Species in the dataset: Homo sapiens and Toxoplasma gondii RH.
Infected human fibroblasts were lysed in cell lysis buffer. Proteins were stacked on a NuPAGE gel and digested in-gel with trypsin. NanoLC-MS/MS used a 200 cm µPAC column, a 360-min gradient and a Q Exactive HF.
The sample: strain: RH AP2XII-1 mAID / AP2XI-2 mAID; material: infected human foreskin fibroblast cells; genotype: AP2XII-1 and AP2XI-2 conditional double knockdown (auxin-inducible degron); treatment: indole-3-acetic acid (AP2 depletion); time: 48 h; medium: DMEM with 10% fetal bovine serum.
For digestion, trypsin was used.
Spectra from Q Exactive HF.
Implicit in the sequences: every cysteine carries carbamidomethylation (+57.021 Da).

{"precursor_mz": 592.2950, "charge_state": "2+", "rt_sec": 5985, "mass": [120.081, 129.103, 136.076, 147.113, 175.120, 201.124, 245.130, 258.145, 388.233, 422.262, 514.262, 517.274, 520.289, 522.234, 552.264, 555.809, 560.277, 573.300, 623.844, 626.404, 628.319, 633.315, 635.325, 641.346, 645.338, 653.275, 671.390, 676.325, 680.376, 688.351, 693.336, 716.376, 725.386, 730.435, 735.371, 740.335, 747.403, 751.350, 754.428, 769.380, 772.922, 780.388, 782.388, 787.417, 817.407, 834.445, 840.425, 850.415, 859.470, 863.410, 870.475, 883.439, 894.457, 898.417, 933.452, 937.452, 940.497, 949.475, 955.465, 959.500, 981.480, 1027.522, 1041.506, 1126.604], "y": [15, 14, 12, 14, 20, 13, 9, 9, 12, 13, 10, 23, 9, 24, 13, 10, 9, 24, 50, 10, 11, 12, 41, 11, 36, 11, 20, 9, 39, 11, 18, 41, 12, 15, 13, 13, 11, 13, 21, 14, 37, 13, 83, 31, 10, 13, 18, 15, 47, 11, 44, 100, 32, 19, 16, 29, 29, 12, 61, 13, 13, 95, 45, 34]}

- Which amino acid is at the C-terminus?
  Arginine, i.e. R.

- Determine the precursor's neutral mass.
  The m/z less the proton mass (1.00728), all multiplied by 2, is 1182.575 Da.

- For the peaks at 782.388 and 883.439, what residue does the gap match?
  Gap of 101.051 observed, consistent with residue mass 101.048 for threonine (T).

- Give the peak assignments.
  883.439 -> y7 | 782.388 -> y6 | 1041.506 -> y9 | 635.325 -> y5 | 522.234 -> y4 | 175.120 -> y1 | 120.081 -> imm. F

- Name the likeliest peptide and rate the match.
  AAGTTFLSEMR
Probability correct: 99%
Other possibilities: nothing close
Further peaks fit a co-eluting peptide: AAGDVQQFTAAAQEAAAR/3 at m/z 592.63, with 388.233 -> y4 | 517.274 -> y5 | 645.338 -> y6 | 716.376 -> y7 | 959.500 -> y10